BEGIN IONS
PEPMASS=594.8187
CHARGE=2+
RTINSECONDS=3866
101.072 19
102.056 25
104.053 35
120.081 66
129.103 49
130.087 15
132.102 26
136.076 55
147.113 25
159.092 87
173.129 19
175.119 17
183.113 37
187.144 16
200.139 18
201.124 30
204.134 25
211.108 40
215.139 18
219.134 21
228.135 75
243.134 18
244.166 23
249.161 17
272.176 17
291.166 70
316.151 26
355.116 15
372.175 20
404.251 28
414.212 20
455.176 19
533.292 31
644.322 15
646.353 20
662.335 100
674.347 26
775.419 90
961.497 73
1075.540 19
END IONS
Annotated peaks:
662.34: y6
775.42: y7
159.09: imm. W
228.14: b2
961.50: y8
291.17: y3
129.10: y1-H2O
211.11: b2-NH3
183.11: IS-H2O internal
533.29: y5
201.12: IS internal
404.25: y4
102.06: imm. E
147.11: y1
204.13: y2
372.18: LEE internal
414.21: b3
173.13: IS-CO internal
1075.54: y9
200.14: a2
243.13: LE internal
215.14: LE-CO internal
644.32: y6-H2O
130.09: y1-NH3
Ranked matches:
#1 LNWLEEISGK | high, 99%
Calculated monoisotopic mass: 1187.6186 Da
Mass error: +3.5 ppm
Source protein: Uncharacterized protein LOC116290544 (LOC116290544, A0A6P8HLH3)
Location: 395-404

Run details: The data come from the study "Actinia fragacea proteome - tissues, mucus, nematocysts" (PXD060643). Organism(s): Actinia fragacea. The sample: extract: SDT buffer protein extract, trypsin digest. Proteins were subjected to digestion with trypsin. Fragmentation: HCD; instrument: Q Exactive HF.